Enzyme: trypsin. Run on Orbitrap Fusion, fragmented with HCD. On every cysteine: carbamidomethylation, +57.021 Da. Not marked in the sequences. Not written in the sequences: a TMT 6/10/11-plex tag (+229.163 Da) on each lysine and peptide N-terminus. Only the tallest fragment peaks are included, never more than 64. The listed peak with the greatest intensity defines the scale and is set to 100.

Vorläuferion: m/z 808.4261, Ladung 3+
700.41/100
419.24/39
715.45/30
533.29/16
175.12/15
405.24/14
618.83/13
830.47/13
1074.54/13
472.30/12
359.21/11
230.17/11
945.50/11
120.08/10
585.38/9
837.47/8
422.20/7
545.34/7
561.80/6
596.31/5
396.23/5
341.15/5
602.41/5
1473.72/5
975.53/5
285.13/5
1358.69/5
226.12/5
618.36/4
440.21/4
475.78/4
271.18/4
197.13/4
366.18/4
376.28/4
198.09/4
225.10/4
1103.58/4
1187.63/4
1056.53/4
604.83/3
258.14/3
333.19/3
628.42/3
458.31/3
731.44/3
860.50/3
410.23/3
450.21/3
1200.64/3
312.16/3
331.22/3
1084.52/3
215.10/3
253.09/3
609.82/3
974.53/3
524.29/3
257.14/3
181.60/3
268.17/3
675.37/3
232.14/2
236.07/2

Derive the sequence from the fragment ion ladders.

Precursor m/z 808.4261 at 3+ works out to 2422.256 Da neutral mass.

The y series goes from the C-terminus, and its starting value is water plus a proton (19.018):
y1 175.12: +156.10 = R
y(n) 458.31: +283.19 = an unresolved gap
y(n) 545.34: +87.03 = S
y(n) 715.45: +170.11 = a mass that would fit A + V, or G + L/I
y(n) 830.47: +115.02 = D
y(n) 945.50: +115.03 = D
y(n) 1074.54: +129.04 = E
y(n) 1187.63: +113.09 = L/I
y(n) 1358.69: +171.06 = a mass that would fit G + N
y(n) 1473.72: +115.03 = D
Beyond the last y ion, up to the whole peptide (MH+): 949.54 = an unresolved gap

Take a proton (1.007) as the start and read the b series from the N-terminus:
b1 359.21: +358.20 = E with the terminal +229.16
b2 472.30: +113.09 = L/I
b3 585.38: +113.08 = L/I
b4 700.41: +115.03 = D
b5 837.47: +137.06 = H

Given the precursor mass, the b ion at 837.47 and the y ion at 1473.72 break bonds that are 113.08 apart: L/I

Combined: ELLDHLD{171.06}LEDD{170.11}S{283.19}R. These steps give only the mass of each gap. I and L are not distinguished.

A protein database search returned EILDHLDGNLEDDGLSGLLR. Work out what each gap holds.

GN accounts for the 171.06 gap (calc. 171.064).
GL accounts for the 170.11 gap (calc. 170.106).
GLL accounts for the 283.19 gap (calc. 283.190).
Its calculated mass is 2422.254 Da, and the precursor gives 2422.256.

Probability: 99%
Fragment assignments: 175.12 y1+, 225.10 internal DH-CO, 230.17 tag ion, 253.09 internal DH, 258.14 internal GLS, 271.18 y2-NH3+, 331.22 a1+, 359.21 b1+, 366.18 internal LDH, 410.23 b5-H2O++, 419.24 b5++, 458.31 y4+, 472.30 b2+, 475.78 b6++, 524.29 b7-H2O++, 533.29 b7++, 545.34 y5+, 561.80 b8++, 585.38 b3+, 609.82 b9-H2O++, 618.83 b9++, 675.37 b10++, 700.41 b4+, 715.45 y7+, 830.47 y8+, 837.47 b5+, 945.50 y9+, 1056.53 y10-H2O+, 1074.54 y10+, 1187.63 y11+, 1358.69 y13+, 1473.72 y14+